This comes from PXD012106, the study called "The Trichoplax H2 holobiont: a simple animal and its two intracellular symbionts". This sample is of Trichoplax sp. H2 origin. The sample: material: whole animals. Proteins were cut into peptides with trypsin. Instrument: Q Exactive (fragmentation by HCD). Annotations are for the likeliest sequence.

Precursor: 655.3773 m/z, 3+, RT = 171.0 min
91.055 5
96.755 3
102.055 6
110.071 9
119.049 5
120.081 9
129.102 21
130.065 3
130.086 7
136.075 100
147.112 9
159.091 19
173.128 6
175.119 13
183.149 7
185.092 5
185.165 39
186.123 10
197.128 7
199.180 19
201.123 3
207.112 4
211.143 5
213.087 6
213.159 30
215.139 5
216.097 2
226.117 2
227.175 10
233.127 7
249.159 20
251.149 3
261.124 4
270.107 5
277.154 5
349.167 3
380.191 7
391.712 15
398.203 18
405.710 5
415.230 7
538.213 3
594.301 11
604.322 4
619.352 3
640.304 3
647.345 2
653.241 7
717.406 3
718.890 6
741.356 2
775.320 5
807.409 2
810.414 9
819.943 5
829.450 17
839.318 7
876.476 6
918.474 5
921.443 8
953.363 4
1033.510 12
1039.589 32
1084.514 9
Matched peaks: 175.12 (y1); 185.17 (a2); 186.12 (y3-H2O++); 213.16 (b2); 270.11 (internal PDG); 398.20 (internal PDGK); 415.23 (y7++); 718.89 (y13++); 819.94 (y15++); 829.45 (y7); 876.48 (y16++); 1039.59 (y9)
ID: VLLTTPDGKPIPNTQTIR (90%)
Modifications: none
Theoretical neutral mass: 1963.1102 Da
Precursor mass error: -0.1 ppm
Backbone bonds with an ion: 6 of 17
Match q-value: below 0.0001
Protein match: Alpha-2-macroglobulin domain-containing protein (TRIADDRAFT_63880, B3RVT6)
Residues: 350-367
Stretches of unproven order: V1-L2, P6-K9, P10-I11, P12-I17